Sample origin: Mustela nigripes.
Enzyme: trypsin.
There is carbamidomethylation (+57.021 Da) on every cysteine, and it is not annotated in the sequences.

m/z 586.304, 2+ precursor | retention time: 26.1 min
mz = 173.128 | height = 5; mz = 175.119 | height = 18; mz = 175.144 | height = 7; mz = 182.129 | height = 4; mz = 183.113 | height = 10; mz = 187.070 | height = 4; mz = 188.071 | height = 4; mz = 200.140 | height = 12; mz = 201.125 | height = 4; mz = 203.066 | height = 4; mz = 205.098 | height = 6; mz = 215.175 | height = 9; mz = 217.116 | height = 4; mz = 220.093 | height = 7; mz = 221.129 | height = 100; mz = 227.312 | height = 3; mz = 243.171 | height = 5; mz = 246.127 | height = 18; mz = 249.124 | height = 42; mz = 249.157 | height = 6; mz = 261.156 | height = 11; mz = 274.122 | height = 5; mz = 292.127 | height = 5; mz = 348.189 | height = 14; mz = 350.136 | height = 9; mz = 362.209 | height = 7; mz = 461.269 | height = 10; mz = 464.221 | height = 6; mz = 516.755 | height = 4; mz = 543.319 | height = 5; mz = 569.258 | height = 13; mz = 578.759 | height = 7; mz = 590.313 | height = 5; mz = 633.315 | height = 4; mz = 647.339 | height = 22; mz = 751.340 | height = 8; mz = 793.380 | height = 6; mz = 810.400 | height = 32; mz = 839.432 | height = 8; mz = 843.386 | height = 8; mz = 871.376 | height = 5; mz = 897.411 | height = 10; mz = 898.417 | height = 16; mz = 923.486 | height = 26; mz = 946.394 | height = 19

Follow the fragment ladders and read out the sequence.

Since the precursor at m/z 586.304 has charge 2+, its neutral mass is 1170.593 Da.

For the y series, read from the C-terminus and start from water plus a proton (19.018):
y2 261.156: +242.138 = a gap, perhaps E + L/I, or K + N
y3 348.189: +87.033 = S
y4 461.269: +113.080 = L/I
y5 590.313: +129.044 = E
y6 647.339: +57.026 = G
y7 810.400: +163.061 = Y
y8 923.486: +113.086 = L/I
Remaining mass between the last y ion and MH+: 248.11 = a gap, perhaps F + T

b ions read from the N-terminal end; the starting point is a proton (1.007):
b2 249.124: +248.117 = a gap, perhaps F + T
b3 362.209: +113.085 = L/I

Putting the steps together: (248.117 Da)LYGELS(242.138 Da). This is not a full sequence. Leu and Ile weigh the same, so both are written L.

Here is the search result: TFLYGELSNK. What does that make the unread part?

Gap 248.117 -> TF (248.116)
Gap 242.138 -> NK (242.138)
The peptide's calculated mass is 1170.592 Da.

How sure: near certain, 99%
Matched peaks: 261.156 is y2, 348.189 is y3, 461.269 is y4, 590.313 is y5, 647.339 is y6, 810.400 is y7, 923.486 is y8, 249.124 is b2, 362.209 is b3, 793.380 is y7-17, 221.129 is a2, 173.128 is LS-28 internal, 183.113 is LS-18 internal, 187.070 is GE internal, 201.125 is LS internal, 350.136 is YGE internal